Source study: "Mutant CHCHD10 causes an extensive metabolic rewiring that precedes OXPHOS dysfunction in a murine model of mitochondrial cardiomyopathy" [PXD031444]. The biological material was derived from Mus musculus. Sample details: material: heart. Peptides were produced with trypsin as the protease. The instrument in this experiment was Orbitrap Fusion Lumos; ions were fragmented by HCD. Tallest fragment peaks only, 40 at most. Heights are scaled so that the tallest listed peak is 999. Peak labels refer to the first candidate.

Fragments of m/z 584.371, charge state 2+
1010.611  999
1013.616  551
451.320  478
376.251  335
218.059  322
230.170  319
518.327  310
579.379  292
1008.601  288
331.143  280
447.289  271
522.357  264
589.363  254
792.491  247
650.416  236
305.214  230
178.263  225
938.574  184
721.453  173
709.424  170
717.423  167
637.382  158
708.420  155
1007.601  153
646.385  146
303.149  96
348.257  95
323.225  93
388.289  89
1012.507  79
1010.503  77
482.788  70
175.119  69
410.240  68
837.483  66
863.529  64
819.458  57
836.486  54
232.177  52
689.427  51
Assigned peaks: 305.214 = tag ion | 348.257 = a1 | 376.251 = b1 | 447.289 = b2 | 451.320 = y1 | 518.327 = b3 | 522.357 = y2 | 579.379 = y3 | 589.363 = b4 | 646.385 = b5 | 650.416 = y4 | 689.427 = a6 | 717.423 = b6 | 721.453 = y5 | 792.491 = y6
Best match: [TMTpro]-AAAAGAK[TMTpro] - almost certain
Calculated mass: 1166.7269 Da
Neutral mass: 1166.727 Da
Residues whose order the peaks leave open: none